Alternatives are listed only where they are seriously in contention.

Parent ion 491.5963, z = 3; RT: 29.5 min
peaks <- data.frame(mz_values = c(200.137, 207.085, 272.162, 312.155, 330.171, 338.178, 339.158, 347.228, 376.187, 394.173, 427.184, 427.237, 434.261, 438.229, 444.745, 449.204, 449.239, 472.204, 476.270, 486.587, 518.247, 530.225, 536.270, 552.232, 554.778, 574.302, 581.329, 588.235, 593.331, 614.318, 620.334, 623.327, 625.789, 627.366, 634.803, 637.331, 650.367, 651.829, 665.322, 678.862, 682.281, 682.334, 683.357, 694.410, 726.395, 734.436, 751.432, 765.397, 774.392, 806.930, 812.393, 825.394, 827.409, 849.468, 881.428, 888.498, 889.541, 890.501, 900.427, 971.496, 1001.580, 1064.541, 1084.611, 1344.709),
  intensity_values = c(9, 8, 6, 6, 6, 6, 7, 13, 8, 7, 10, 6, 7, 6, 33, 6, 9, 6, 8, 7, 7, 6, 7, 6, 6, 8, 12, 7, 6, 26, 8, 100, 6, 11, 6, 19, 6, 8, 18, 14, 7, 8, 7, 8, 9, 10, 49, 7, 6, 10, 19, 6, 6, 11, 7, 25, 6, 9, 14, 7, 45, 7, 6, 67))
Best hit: [Carbamidomethyl]-AVEDIHGLFSLSK (probable)
Formula: C66H105N17O21; Explained intensity: 50%; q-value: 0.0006; Protein: Eukaryotic translation initiation factor 3 subunit A (Eif3a, P23116)
Annotated peaks:
200.14 a2
347.23 y3
434.26 y4
444.75 y8^2
472.20 b4
554.78 b10-H2O^2
581.33 y5
614.32 y11-H2O^2
623.33 y11^2
694.41 y6
751.43 y7
888.50 y8
1001.58 y9
1344.71 y12

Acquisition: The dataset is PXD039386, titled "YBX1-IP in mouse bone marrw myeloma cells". Biological source: Mus musculus. The sample: material: bone marrow myeloma cells; treatment: immunoprecipitation with anti-YBX1 antibody; extract: YBX1 immunoprecipitate, in-gel trypsin digest. The protein sample was treated with trypsin for digestion. The measurements used Q Exactive HF as the mass spectrometer and CID for fragmentation.